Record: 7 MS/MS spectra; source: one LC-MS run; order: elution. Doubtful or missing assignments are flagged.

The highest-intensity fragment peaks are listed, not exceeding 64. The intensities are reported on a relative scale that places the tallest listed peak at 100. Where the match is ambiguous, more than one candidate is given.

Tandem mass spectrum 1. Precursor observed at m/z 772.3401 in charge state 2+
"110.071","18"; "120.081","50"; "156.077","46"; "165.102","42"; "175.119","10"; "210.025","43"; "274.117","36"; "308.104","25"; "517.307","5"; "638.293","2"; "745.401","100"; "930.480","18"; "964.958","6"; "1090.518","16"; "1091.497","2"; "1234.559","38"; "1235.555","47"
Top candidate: FC[Carbamidomethyl]GSC[Carbamidomethyl]GQPMTQIR at M+2 (99%)
Bonds covered: 6 of 12 | Protein match: NAD-capped RNA hydrolase NudC (nudC, Q88FQ8) | Organism: Pseudomonas putida
Fragment annotation:
"110.071","18" none; "120.081","50" imm(F); "156.077","46" none; "165.102","42" none; "175.119","10" y1; "210.025","43" none; "274.117","36" none; "308.104","25" b2; "517.307","5" y4; "638.293","2" none; "745.401","100" y6; "930.480","18" y8; "964.958","6" none; "1090.518","16" y9; "1091.497","2" none; "1234.559","38" y11; "1235.555","47" y11 M+1

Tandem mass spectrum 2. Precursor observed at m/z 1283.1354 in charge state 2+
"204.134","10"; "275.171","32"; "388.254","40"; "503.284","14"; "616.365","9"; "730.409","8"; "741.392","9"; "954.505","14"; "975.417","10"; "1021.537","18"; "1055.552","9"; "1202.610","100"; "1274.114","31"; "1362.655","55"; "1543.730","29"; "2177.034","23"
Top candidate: AGEERVVNVTFPEDYQNLDLAGK at M+1 (99%)
Bonds covered: 11 of 22 | Protein match: Trigger factor (tig, Q88KJ1) | Organism: Pseudomonas putida
Fragment annotation:
"204.134","10" y2; "275.171","32" y3; "388.254","40" y4; "503.284","14" y5; "616.365","9" y6; "730.409","8" y7; "741.392","9" b7; "954.505","14" b9; "975.417","10" none; "1021.537","18" y9; "1055.552","9" b10; "1202.610","100" b11; "1274.114","31" precursor-NH3^2; "1362.655","55" y12; "1543.730","29" b14; "2177.034","23" b19

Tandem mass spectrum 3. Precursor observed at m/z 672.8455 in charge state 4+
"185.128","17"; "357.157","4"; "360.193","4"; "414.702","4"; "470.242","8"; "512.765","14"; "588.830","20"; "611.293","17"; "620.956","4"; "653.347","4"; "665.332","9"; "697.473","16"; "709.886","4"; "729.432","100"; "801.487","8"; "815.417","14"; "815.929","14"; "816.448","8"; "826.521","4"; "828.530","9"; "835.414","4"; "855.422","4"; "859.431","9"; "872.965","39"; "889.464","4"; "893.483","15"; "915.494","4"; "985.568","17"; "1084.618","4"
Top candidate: IAWKHDVQC[Carbamidomethyl]MIEGPGHVPMQLIK at M+1 (90%)
Bonds covered: 6 of 22 | Protein match: Phosphomethylpyrimidine synthase (thiC, Q88DA5) | Organism: Pseudomonas putida
Fragment annotation:
"185.128","17" b2; "357.157","4" internal PMQ; "360.193","4" none; "414.702","4" none; "470.242","8" internal PMQL; "512.765","14" none; "588.830","20" y11^2; "611.293","17" none; "620.956","4" none; "653.347","4" y12^2; "665.332","9" none; "697.473","16" none; "709.886","4" y13^2; "729.432","100" y6; "801.487","8" none; "815.417","14" none; "815.929","14" none; "816.448","8" none; "826.521","4" none; "828.530","9" none; "835.414","4" none; "855.422","4" y15^2; "859.431","9" none; "872.965","39" none; "889.464","4" none; "893.483","15" none; "915.494","4" none; "985.568","17" none; "1084.618","4" none

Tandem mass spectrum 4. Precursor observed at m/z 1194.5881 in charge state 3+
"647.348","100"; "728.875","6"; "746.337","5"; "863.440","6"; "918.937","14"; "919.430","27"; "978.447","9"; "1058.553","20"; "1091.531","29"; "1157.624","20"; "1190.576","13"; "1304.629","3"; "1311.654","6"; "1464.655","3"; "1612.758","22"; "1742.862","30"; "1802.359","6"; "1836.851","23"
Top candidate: EQFGRLDVLVNNAATNPQFC[Carbamidomethyl]NVLDTDPGAFQK at M+3 (90%)
Bonds covered: 9 of 31 | Protein match: Short-chain dehydrogenase (PP_3926, Q88G00) | Organism: Pseudomonas putida
Fragment annotation:
"647.348","100" y6; "728.875","6" b13^2; "746.337","5" none; "863.440","6" b16-NH3^2; "918.937","14" y16^2; "919.430","27" y16^2 M+1; "978.447","9" y9; "1058.553","20" b9; "1091.531","29" y10; "1157.624","20" b10; "1190.576","13" none; "1304.629","3" y12; "1311.654","6" none; "1464.655","3" y13; "1612.758","22" none; "1742.862","30" b16; "1802.359","6" none; "1836.851","23" y16

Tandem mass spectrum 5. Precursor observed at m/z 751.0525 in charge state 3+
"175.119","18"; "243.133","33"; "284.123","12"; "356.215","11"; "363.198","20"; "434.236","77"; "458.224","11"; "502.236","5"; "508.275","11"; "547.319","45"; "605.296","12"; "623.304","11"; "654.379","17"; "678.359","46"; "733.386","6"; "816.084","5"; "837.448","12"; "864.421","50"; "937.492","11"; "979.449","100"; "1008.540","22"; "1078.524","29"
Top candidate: LELLNAP[Oxidation]ADAFVDGEMIASTR at M+2 (90%)
Bonds covered: 11 of 20 | Protein match: AMP nucleosidase (PP_3662, Q88GQ6) | Organism: Pseudomonas putida
Fragment annotation:
"175.119","18" y1; "243.133","33" b2; "284.123","12" none; "356.215","11" b3; "363.198","20" y3; "434.236","77" y4; "458.224","11" none; "502.236","5" none; "508.275","11" none; "547.319","45" y5; "605.296","12" none; "623.304","11" none; "654.379","17" b6; "678.359","46" y6; "733.386","6" none; "816.084","5" none; "837.448","12" none; "864.421","50" y8; "937.492","11" none; "979.449","100" y9; "1008.540","22" none; "1078.524","29" y10

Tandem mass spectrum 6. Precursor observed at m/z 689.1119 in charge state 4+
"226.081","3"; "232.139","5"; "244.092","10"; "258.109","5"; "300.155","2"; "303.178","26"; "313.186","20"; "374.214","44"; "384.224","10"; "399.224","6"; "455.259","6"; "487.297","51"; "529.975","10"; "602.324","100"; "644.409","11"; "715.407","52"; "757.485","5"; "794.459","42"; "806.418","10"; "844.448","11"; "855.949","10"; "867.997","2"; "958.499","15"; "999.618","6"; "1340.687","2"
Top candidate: ALQAAADALDAARAELTAANELDLAAGR at M+1 (90%)
Bonds covered: 11 of 27 | Protein match: Gamma-glutamyl phosphate reductase (proA, Q88DL4) | Organism: Pseudomonas putida
Fragment annotation:
"226.081","3" internal NE-H2O; "232.139","5" y2; "244.092","10" internal NE; "258.109","5" internal AAD; "300.155","2" internal DAL; "303.178","26" y3; "313.186","20" b3; "374.214","44" y4; "384.224","10" b4; "399.224","6" none; "455.259","6" b5; "487.297","51" y5; "529.975","10" none; "602.324","100" y6; "644.409","11" none; "715.407","52" y7; "757.485","5" none; "794.459","42" none; "806.418","10" none; "844.448","11" y8; "855.949","10" none; "867.997","2" none; "958.499","15" y9; "999.618","6" none; "1340.687","2" none

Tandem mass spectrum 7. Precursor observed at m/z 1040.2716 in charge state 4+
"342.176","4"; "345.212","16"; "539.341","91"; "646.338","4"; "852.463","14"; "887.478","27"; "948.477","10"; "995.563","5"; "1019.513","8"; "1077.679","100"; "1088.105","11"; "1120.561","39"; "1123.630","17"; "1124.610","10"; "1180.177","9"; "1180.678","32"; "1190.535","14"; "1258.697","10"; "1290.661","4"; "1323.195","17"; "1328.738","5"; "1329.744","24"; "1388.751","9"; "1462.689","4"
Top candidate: ANFADAIYLDPLTHTKIEEVGSANFFGITANNEFVTPK at M+3 (25%); or AN[Deamidated]FADAIYLDPLTHTKIEEVGSANFFGITANNEFVTPK at M+2 (20%); or ANFADAIYLDPLTHTKIEEVGSAN[Deamidated]FFGITANNEFVTPK at M+2 (15%)
Either deamidation, or the instrument picked a heavier isotope.
Fragment annotation, taking the likeliest candidate:
"342.176","4" none; "345.212","16" y3; "539.341","91" none; "646.338","4" none; "852.463","14" none; "887.478","27" none; "948.477","10" y8; "995.563","5" none; "1019.513","8" y9; "1077.679","100" none; "1088.105","11" none; "1120.561","39" y10; "1123.630","17" none; "1124.610","10" none; "1180.177","9" none; "1180.678","32" none; "1190.535","14" none; "1258.697","10" none; "1290.661","4" y12; "1323.195","17" none; "1328.738","5" none; "1329.744","24" none; "1388.751","9" none; "1462.689","4" none

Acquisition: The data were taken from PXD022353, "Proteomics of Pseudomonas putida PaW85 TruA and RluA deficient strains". In terms of species, the sample is from Pseudomonas putida KT2440. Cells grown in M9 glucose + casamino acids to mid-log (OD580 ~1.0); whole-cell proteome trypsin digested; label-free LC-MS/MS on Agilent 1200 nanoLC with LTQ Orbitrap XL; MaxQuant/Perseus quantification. The sample: strain: PaW85 (KT2440 isogenic); material: whole cells; genotype: truA deletion; medium: M9 glucose + casamino acids; time: mid-log phase. The digesting enzyme was trypsin. Instrument for these spectra: LTQ Orbitrap XL.